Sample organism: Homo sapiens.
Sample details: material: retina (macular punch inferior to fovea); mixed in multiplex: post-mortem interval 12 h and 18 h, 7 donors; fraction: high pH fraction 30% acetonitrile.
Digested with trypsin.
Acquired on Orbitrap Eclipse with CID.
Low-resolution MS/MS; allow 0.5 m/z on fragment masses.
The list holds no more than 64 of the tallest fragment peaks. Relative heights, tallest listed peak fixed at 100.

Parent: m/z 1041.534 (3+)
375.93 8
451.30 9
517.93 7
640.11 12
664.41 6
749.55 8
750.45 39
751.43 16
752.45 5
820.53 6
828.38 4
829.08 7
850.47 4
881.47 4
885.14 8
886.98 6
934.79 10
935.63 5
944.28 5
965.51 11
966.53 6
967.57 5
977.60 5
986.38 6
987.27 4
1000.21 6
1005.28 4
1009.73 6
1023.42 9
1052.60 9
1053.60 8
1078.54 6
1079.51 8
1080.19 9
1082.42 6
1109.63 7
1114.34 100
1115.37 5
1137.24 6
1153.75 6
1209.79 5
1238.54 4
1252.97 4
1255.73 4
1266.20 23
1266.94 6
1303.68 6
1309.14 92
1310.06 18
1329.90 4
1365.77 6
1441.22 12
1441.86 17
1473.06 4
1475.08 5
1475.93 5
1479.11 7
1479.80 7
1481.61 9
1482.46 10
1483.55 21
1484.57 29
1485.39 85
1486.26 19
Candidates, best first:
1. [+304.2071]-C[+57.0215]QAWDLGTNFFLSEDDVVNK[+304.2071]R (prob. 0.90)
Modified residues: a TMTpro tag on the N-terminus, carbamidomethylation on C1 and a TMTpro tag on K20
Formula: C126[13C]14H214N32[15N]4O42S
Bond coverage: 11 of 20
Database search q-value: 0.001
Protein's organism: Homo sapiens
Observed mass: 3121.580 Da
Order not shown by the fragments: Q2-A3, G7-T8, N9-F10, F11-L12, E14-D15, D16-V17, V18-R21
What each peak is: 517.93 = y6^2+ | 640.11 = y8^2+ | 664.41 = b3 | 749.55 = b10^2+ | 820.53 = y4 | 850.47 = b4 | 944.28 = y13^2+ | 965.51 = b5 | 966.53 = b5 13C | 1023.42 = y15^2+ | 1078.54 = b6 | 1079.51 = y16^2+ | 1137.24 = y17^2+ | 1329.90 = y20^2+ | 1365.77 = y9 | 1479.80 = b10-H2O